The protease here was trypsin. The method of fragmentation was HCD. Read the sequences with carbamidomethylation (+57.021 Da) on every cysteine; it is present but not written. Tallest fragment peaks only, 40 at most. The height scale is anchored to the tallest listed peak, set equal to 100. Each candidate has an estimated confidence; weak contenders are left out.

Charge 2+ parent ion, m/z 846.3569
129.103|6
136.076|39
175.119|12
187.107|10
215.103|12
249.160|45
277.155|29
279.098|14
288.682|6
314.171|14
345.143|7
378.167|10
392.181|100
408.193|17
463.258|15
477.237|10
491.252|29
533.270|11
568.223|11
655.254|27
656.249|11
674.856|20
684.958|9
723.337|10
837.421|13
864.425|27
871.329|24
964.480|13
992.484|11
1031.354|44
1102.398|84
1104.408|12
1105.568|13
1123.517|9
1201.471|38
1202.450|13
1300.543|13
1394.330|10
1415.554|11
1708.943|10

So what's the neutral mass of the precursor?
That works out to 1690.699 Da: (m/z − 1.00728) × 2.

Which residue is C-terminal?
That is lysine (K).

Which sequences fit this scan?
LYDVVACTDSCCTK, probability 0.99

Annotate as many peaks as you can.
y1-H2O+ = 129.103; imm Y = 136.076; int(DV-CO) = 187.107; int(DV) = 215.103; a2+ = 249.160; b2+ = 277.155; int(YD) = 279.098; int(DVV) = 314.171; int(YDV) = 378.167; b3+ = 392.181; y3+ = 408.193; a4+ = 463.258; int(YDVV) = 477.237; b4+ = 491.252; y4+ = 568.223; y5+ = 655.254; y7+ = 871.329; y8+ = 1031.354; y9+ = 1102.398; y10+ = 1201.471; y11+ = 1300.543; y12+ = 1415.554

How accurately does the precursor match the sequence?
-0.5 ppm, based on a calculated m/z of 846.3573.

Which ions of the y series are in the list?
y3, y4, y5, y7, y8, y9, y10, y11 and y12.

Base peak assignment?
Peak at m/z 392.181, assigned b3+: the first 3 residues (LYD), charge 1+.